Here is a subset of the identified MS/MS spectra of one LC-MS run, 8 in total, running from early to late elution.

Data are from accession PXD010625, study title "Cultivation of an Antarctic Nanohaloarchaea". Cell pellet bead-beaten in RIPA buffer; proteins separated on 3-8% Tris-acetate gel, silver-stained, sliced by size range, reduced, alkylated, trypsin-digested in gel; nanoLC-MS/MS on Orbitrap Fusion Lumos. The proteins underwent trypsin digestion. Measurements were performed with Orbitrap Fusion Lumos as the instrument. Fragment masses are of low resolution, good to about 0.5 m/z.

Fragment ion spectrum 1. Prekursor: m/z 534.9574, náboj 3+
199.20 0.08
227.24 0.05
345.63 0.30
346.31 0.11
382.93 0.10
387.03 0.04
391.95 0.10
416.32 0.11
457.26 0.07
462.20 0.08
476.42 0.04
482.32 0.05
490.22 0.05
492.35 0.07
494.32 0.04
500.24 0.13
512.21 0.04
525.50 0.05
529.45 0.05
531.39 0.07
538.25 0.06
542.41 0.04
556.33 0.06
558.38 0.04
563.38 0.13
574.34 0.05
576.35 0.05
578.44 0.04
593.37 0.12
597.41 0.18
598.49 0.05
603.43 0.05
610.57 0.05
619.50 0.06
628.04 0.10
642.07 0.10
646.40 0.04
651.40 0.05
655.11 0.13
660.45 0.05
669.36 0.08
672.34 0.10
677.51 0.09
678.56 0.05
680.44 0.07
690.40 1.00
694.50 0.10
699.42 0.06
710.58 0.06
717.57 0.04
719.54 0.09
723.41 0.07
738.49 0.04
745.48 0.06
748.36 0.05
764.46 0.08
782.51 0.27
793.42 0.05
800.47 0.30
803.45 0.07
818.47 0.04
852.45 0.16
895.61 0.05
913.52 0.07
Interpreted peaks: 492.35 (y4), 593.37 (y5 +T), 690.40 (y6 +P), 345.63 (y6^2), 803.45 (y7 +I), 745.48 (y13^2), 227.24 (b2 +LI), 699.42 (b6), 800.47 (b7 +T), 913.52 (b8 +I), 556.33 (b10^2 +PT), 672.34 (y6-H2O), 782.51 (b7-H2O), 391.95 (b7-H2O^2), 199.20 (a2)
Proposed peptides:
1. LIEKNTTIPTEESK: near certain
Formula: C69H119N17O26
Theoretical neutral mass: 1601.8512 Da
Explained intensity: 44%
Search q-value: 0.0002
Residues the ladder does not order: E3-T6, E11-K14

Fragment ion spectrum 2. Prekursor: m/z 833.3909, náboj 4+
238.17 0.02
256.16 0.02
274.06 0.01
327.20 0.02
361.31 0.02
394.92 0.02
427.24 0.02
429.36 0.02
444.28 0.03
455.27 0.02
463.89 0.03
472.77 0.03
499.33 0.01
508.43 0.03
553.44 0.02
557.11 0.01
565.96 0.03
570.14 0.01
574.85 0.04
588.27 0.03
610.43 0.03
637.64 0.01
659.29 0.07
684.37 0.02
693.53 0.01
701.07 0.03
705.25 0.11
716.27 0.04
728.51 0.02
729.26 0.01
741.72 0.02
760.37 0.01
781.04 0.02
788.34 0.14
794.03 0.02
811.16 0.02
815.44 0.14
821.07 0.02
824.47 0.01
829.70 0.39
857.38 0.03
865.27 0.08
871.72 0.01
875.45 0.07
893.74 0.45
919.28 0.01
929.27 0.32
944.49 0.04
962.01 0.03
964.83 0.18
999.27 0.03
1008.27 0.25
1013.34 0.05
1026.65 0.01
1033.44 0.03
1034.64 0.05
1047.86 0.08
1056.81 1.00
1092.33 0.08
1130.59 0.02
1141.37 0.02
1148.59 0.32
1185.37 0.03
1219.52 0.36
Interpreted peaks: 781.04 (y15^2), 865.27 (y17^2 +AP), 893.74 (y18^2 +G), 929.27 (y19^2 +A), 964.83 (y20^2 +A), 1008.27 (y21^2 +S), 1056.81 (y22^2 +P), 1092.33 (y23^2 +A), 1185.37 (y25^2 +AD), 588.27 (b6), 659.29 (b7 +A), 788.34 (b8 +E), 394.92 (b8^2), 875.45 (b9 +S), 1033.44 (b11 +SA), 1148.59 (b12 +D), 574.85 (b12^2), 1219.52 (b13 +A), 610.43 (b13^2), 857.38 (b9-H2O)
Proposed peptides:
1. RGDDGSAESSADAPSAAGAPESAGRETTLATPATR: near certain
Formula: C132H216N44O57
Theoretical neutral mass: 3329.5356 Da
Explained intensity: 69%
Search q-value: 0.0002
Residues the ladder does not order: R1-S6, A19-P20, E21-R35

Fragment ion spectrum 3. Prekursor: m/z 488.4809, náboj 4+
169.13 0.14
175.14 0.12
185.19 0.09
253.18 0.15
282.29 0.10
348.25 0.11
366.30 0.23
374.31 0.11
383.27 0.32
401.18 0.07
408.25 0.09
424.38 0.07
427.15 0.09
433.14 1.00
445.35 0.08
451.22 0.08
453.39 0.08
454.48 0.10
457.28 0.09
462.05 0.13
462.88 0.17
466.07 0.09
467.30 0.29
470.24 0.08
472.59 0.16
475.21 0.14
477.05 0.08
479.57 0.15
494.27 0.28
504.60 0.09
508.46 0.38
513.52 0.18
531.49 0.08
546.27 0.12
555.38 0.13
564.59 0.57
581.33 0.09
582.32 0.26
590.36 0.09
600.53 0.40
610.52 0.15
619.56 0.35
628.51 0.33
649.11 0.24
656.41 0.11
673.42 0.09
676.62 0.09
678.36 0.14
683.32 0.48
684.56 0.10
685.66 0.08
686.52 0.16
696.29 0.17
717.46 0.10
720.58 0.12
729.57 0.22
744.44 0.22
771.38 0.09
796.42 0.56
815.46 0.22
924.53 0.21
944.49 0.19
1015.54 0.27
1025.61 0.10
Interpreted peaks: 175.14 (y1 +R), 467.30 (y3 +YE), 582.32 (y4 +D), 683.32 (y5 +T), 796.42 (y6 +L), 924.53 (y7 +K), 462.88 (y7^2), 1025.61 (y8 +T), 513.52 (y8^2), 628.51 (y10^2 +ET), 729.57 (y12^2 +SD), 253.18 (b2 +HD), 366.30 (b3 +L), 494.27 (b4 +Q), 581.33 (b5 +S), 696.29 (b6 +D), 619.56 (y10-H2O^2), 348.25 (b3-H2O), 678.36 (b6-H2O), 815.46 (b14-H2O^2)
Proposed peptides:
1. HDLQSDETTKLTDYER: near certain
Formula: C81H127N23O33
Theoretical neutral mass: 1949.8967 Da
Explained intensity: 39%
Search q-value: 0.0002
Residues the ladder does not order: H1-D2, E7-T8, Y14-E15

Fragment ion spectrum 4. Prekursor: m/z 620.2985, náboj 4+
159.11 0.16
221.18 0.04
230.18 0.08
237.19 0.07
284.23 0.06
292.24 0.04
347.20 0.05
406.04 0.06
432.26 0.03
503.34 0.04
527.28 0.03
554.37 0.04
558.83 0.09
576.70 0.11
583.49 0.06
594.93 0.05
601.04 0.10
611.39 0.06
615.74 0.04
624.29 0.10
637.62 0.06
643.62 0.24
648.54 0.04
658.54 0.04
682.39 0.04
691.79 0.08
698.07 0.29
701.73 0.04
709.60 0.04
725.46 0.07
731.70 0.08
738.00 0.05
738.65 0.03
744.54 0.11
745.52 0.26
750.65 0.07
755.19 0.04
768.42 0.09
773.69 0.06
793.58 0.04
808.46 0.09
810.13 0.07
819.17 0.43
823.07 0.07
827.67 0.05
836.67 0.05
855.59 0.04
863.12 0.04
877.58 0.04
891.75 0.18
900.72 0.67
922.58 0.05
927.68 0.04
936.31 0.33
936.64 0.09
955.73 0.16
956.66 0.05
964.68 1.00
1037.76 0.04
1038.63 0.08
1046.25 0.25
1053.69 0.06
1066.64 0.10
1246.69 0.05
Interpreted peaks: 284.23 (y2 +HK), 648.54 (y5 +HQV), 808.46 (y6 +C(cam)), 1246.69 (y11), 745.52 (y13^2 +SR), 819.17 (y14^2 +F), 900.72 (y15^2 +Y), 601.04 (y15^3), 936.31 (y16^2 +A), 964.68 (y17^2 +G), 643.62 (y17^3), 1046.25 (y18^2 +Y), 698.07 (y18^3), 159.11 (b2 +SA), 230.18 (b3 +A), 891.75 (y15-H2O^2), 955.73 (y17-H2O^2), 744.54 (y20-H2O^3), 768.42 (y21-H2O^3 or y21-NH3^3)
Proposed peptides:
1. SAAGTYGAYFSRPGNGIC(cam)HQVHK: near certain
Formula: C108H160N34O32S
Theoretical neutral mass: 2477.1659 Da
Explained intensity: 65%
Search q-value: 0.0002
Residues the ladder does not order: S1-A2, G4-T5, S11-R12, P13-I17, H19-V21, H22-K23

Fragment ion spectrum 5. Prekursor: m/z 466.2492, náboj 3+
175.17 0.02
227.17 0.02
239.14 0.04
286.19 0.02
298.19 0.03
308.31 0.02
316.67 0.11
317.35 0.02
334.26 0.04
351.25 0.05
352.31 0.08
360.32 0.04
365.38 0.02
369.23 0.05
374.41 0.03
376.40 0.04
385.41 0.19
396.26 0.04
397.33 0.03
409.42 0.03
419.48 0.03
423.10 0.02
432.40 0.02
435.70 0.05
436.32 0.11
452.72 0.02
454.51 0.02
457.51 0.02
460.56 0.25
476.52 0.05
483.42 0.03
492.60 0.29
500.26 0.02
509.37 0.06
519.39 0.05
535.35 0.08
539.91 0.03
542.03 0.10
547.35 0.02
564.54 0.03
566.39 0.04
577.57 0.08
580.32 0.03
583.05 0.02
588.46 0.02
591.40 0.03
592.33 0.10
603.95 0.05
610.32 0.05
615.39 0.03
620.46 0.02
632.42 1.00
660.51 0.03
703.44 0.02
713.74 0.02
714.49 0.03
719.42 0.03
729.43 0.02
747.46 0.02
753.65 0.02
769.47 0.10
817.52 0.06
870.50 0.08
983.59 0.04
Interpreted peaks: 175.17 (y1 +R), 436.32 (y3 +FN), 535.35 (y4 +V), 632.42 (y5 +P), 316.67 (y5^2), 769.47 (y6 +H), 385.41 (y6^2), 870.50 (y7 +T), 983.59 (y8 +L), 492.60 (y8^2), 542.03 (y9^2 +V), 577.57 (y10^2 +A), 615.39 (y5-NH3), 298.19 (b3-NH3), 396.26 (b4-H2O), 610.32 (b6-H2O), 747.46 (b7-H2O), 460.56 (precursor-H2O^3)
Proposed peptides:
1. QDAVLTHPVFNR: near certain
Formula: C62H97N19O18
Theoretical neutral mass: 1395.7259 Da
Explained intensity: 63%
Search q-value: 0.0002
Residues the ladder does not order: Q1-D2, F10-N11

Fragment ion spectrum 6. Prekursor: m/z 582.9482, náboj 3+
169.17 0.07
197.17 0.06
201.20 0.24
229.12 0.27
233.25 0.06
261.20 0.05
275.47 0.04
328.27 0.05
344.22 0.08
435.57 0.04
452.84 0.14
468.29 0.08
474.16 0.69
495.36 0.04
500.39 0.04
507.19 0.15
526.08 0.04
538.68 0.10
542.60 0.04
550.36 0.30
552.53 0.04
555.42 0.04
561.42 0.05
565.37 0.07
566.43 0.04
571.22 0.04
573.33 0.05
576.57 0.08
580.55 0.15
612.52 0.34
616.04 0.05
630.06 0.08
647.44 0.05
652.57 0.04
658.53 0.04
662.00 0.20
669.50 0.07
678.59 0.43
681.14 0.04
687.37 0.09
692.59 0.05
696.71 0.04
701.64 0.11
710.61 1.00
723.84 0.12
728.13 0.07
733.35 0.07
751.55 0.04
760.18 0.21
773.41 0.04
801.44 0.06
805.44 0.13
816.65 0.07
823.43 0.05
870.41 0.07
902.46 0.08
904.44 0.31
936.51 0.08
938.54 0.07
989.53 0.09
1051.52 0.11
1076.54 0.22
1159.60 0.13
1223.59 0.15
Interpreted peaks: 550.36 (y4), 687.37 (y5 +H), 344.22 (y5^2), 801.44 (y6 +N), 902.46 (y7 +T), 989.53 (y8 +S), 495.36 (y8^2), 1076.54 (y9 +S), 1223.59 (y10 +M(ox)), 612.52 (y10^2), 662.00 (y11^2 +V), 710.61 (y12^2 +P), 760.18 (y13^2 +V), 507.19 (y13^3), 816.65 (y14^2 +I), 229.12 (b2 +DI), 328.27 (b3 +V), 201.20 (a2), 474.16 (y12^3 or b9^2), 538.68 (y9^2 or y14-H2O^3)
Proposed peptides:
1. DIVPVM(ox)SSTNHPFMR: near certain
Formula: C75H119N21O23S2
Theoretical neutral mass: 1745.8229 Da
Explained intensity: 56%
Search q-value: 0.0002
Residues the ladder does not order: P12-R15

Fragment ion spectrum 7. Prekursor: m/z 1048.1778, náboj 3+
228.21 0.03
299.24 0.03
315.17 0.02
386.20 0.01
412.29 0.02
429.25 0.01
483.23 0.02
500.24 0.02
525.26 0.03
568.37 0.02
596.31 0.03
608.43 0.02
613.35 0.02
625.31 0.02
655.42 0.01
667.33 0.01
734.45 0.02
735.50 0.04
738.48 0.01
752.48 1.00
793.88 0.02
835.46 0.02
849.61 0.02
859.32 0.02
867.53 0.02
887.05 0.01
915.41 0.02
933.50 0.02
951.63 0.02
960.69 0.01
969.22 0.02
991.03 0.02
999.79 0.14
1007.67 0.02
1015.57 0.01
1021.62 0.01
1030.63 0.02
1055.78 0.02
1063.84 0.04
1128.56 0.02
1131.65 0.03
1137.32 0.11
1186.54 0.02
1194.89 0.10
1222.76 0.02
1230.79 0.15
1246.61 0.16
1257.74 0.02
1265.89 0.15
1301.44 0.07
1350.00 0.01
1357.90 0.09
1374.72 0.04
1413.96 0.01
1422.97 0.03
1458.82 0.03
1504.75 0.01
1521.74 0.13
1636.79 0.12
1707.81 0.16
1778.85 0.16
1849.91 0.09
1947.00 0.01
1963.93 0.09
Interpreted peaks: 752.48 (y8), 867.53 (y9 +D), 1131.65 (y11 +TY), 793.88 (y15^2), 999.79 (y19^2), 1063.84 (y20^2 +Q), 1137.32 (y21^2 +F), 1194.89 (y22^2 +D), 1265.89 (y24^2 +AA), 1301.44 (y25^2 +A), 1357.90 (y26^2 +N), 1422.97 (y27^2 +E), 228.21 (b2 +IN), 299.24 (b3 +A), 613.35 (b6 +ENA), 735.50 (y8-NH3), 525.26 (b5-NH3), 596.31 (b6-NH3)
Proposed peptides:
1. INAENAAADFQPANEGRLETYDPPGGIGVR: near certain
Formula: C135H208N40O47
Theoretical neutral mass: 3141.5116 Da
Explained intensity: 54%
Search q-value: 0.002
Residues the ladder does not order: I1-N2, P12-E15, G16-E19, T20-Y21, P23-R30

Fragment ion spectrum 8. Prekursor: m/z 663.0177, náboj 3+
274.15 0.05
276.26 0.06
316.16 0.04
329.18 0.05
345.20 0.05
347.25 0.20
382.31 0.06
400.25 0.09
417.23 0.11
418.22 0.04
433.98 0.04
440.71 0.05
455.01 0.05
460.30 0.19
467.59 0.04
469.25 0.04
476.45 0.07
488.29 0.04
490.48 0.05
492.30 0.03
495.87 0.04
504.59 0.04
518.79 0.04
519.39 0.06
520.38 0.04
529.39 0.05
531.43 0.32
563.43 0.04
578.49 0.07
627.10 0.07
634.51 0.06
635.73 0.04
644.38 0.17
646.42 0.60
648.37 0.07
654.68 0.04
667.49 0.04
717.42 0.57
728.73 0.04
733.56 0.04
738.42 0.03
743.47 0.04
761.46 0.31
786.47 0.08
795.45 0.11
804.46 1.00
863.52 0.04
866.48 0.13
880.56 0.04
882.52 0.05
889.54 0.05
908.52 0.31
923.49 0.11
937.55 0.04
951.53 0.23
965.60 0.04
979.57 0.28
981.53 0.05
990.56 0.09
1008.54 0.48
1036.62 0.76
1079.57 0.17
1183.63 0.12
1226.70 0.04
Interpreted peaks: 276.26 (y2 +TR), 347.25 (y3 +A), 460.30 (y4 +L), 531.43 (y5 +A), 646.42 (y6 +D), 717.42 (y7 +A), 804.46 (y8 +S), 951.53 (y9 +F), 1008.54 (y10 +G), 1079.57 (y11 +A), 1226.70 (y12 +F), 937.55 (y19^2), 563.43 (b6), 761.46 (b8 +VV), 908.52 (b9 +F), 979.57 (b10 +A), 490.48 (b10^2), 1036.62 (b11 +G), 518.79 (b11^2), 1183.63 (b12 +F), 329.18 (y3-H2O), 786.47 (y8-H2O), 990.56 (y10-H2O), 644.38 (b7-H2O), 743.47 (b8-H2O), 880.56 (a9)
Proposed peptides:
1. IGAPHSVVFAGFSADALATR: near certain
Formula: C90H139N25O26
Theoretical neutral mass: 1986.0323 Da
Explained intensity: 75%
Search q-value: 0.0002
Residues the ladder does not order: G2-S6, T19-R20